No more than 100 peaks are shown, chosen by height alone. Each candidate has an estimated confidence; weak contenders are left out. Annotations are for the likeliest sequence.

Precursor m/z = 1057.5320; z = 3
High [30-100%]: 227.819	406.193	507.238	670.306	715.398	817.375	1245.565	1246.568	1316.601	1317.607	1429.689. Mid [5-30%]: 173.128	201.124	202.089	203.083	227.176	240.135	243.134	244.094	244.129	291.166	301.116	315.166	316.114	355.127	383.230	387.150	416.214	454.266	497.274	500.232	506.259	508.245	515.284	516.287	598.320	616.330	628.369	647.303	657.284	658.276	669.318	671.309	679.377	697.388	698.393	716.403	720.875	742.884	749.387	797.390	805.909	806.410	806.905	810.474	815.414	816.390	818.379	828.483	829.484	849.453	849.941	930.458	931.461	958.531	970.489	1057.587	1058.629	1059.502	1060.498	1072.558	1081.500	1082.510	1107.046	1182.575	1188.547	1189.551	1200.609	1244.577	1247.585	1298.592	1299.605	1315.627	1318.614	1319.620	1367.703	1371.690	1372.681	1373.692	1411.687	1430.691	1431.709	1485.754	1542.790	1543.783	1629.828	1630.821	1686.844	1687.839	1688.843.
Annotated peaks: y3 +GSK 291.17; y4 +N[Deamidated] 406.19; y5 +T 507.24; y6 +Y 670.31; y7 +F 817.38; y8 +I 930.46; y9 +E 1059.50; y10 +E 1188.55; y11 +G 1245.57; y12 +A 1316.60; y13 +L 1429.69; y15++ +SL 815.41; b2 +DK 244.13; b3 +A 315.17; b4 +T 416.21; b5 +V 515.28; b6 +T 616.33; b7 +V 715.40; b8 +I 828.48; b10 +ED 1072.56; b11 +Q 1200.61; b13 +GN 1371.69; b14++ +L 742.88; y12-H2O 1298.59; y13-H2O 1411.69; b5-H2O 497.27; b6-H2O 598.32; b7-H2O 697.39; b8-H2O 810.47; b16-H2O++ 805.91; internal TV-CO 173.13; internal TV 201.12; internal LL 227.18; internal IE 243.13; internal DQ 244.09; internal DQG 301.12; internal GEE 316.11; internal AGEE 387.15; y5 isotope 508.25; b5 isotope 516.29; y6 isotope 671.31; b7-H2O isotope 698.39; b7 isotope 716.40; b16-H2O++ isotope 806.41; y7 isotope 818.38; b8 isotope 829.48; y8 isotope 931.46; y9 isotope 1060.50; y10 isotope 1189.55; y11 isotope 1246.57; y12-H2O isotope 1299.61; y12 isotope 1317.61; y12 2nd isotope 1318.61; y12 3rd isotope 1319.62; y13 isotope 1430.69
Possible identities:
  DKATVTVIEDQGNLGSLLAGEEIFYTN[Deamidated]GSK | 0.99
Backbone bonds with an ion: 23 of 29
Source protein: Major outer membrane protein (cmp, J9PEU1)
Protein's organism: Campylobacter jejuni
Neutral mass: 3169.574 Da
Stretches of unproven order: D1-K2, E9-D10, G12-N13, S16-L17, G28-K30

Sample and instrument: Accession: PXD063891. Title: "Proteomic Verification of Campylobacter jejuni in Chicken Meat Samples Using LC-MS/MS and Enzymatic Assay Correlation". Sample from Campylobacter jejuni. Recorded for this sample: material: bacterial colonies isolated from retail chicken meat; medium: selective agar, microaerobic, 37 °C; extract: whole-cell lysate, in-gel trypsin digest. The proteins were cleaved with trypsin. The peptides were measured on Orbitrap Exploris 240.